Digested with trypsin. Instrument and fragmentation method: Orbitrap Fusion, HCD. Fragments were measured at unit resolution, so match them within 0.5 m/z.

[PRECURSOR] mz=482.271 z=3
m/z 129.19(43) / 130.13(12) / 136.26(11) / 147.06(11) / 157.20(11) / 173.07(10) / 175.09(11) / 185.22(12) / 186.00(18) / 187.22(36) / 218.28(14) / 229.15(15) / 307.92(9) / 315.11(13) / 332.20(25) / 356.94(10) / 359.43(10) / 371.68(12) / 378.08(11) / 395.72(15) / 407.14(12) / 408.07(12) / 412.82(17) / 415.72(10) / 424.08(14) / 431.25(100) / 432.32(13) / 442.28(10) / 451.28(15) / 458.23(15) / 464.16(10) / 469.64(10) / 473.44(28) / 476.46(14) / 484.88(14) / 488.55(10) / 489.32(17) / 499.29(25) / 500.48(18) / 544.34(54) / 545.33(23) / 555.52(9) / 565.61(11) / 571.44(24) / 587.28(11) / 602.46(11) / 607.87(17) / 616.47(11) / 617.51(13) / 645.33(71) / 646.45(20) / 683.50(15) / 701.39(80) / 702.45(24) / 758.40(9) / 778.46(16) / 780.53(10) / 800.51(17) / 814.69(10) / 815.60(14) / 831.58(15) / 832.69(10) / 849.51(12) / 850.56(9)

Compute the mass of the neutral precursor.
Taking the proton mass 1.00728 off the m/z and then multiplying by 3 gives 1443.791 Da.

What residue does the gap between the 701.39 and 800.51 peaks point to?
Spacing 99.12 -> valine (V), residue mass 99.07.

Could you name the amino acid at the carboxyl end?
Lysine [K].

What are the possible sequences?
AGIKESDVTLVNAK
Conf.: confident, 99%

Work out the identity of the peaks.
mz,ion
147.06,y1
218.28,y2
332.20,y3
431.25,y4
544.34,y5
645.33,y6
602.46,y11²⁺
499.29,b5
701.39,b7
800.51,b8
451.28,b9²⁺
129.19,b2 or y1-H2O
476.46,precursor-H2O³⁺
432.32,y4 isotope
545.33,y5 isotope
646.45,y6 isotope
702.45,b7 isotope

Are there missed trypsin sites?
1 altogether: after K4.

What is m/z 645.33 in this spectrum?
m/z 645.33: y6, the last 6 residues (TLVNAK), charge 1+.

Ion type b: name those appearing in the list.
b5, b7, b8 and b9.